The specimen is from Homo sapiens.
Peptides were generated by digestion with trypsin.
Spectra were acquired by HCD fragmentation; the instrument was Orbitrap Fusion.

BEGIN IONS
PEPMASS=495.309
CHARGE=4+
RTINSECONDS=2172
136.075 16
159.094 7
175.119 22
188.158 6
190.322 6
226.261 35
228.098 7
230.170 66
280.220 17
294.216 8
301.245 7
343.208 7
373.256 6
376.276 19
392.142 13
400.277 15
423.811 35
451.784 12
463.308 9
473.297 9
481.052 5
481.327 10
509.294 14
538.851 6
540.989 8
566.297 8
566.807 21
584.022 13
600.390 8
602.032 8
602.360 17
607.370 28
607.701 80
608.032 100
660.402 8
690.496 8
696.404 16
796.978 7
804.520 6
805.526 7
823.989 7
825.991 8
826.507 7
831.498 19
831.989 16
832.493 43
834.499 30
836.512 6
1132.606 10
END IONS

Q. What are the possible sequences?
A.
1) [TMT6plex]-K[TMT6plex]WEDDLK[TMT6plex]K[TMT6plex]: 98%

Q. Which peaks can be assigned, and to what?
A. 159.094 -> imm. W | 230.170 -> tag ion | 294.216 -> b1++ | 376.276 -> y1+ | 423.811 -> y3++ | 451.784 -> b3++ | 481.327 -> y4++ | 509.294 -> b4++ | 566.807 -> b5++ | 696.404 -> y7++ | 1132.606 -> b5+

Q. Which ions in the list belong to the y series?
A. y1, y3, y4 and y7.

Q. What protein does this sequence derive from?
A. Protein phosphatase 1 regulatory subunit 12A (PPP1R12A, O14974), residues 532 to 539.

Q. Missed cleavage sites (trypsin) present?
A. Cleavage was missed after K1 and K7, for a total of 2.